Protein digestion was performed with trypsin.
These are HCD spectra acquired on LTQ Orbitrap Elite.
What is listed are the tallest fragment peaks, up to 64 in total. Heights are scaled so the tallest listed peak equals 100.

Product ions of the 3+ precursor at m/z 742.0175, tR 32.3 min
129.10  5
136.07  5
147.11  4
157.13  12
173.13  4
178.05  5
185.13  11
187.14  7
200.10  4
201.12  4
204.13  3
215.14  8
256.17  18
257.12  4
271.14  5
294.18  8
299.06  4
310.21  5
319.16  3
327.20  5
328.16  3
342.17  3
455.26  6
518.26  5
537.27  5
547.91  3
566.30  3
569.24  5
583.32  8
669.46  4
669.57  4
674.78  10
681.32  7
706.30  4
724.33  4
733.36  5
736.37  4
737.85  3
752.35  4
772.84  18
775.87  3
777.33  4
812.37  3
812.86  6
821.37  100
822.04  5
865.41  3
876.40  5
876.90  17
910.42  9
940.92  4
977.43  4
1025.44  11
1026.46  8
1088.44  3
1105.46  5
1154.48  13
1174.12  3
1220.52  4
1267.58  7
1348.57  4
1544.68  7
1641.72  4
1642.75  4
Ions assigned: 821.37 (y15²⁺), 772.84 (y14²⁺), 256.17 (b3), 876.90 (y16-NH3²⁺), 157.13 (a2), 185.13 (b2), 583.32 (b6), 294.18 (y2), 1544.68 (y14), 812.86 (y15-NH3²⁺), 455.26 (b5), 327.20 (b4), 129.10 (y1-H2O), 271.14 (int. AAQ), 876.40 (y16-H2O²⁺), 537.27 (int. PPGGLD), 1105.46 (y9), 569.24 (y4), 706.30 (y5), 257.12 (int. QQ), 147.11 (y1), 940.92 (y17-NH3²⁺), 200.10 (int. AQ), 777.33 (y6), 977.43 (y8), 1641.72 (y15), 724.33 (y13²⁺), 566.30 (b6-NH3), 812.37 (y15-H2O²⁺), 328.16 (int. AQQ), 1088.44 (y9-NH3)
Interpretation: ALAAQQPPGGLDQAEAHC(cam)DFK
Probability: 99%
Next best: none
Modified residues: carbamidomethylation on C18
Monoisotopic mass: 2223.0379 Da
Mass error: -3.2 ppm
Precursor neutral mass: 2223.031 Da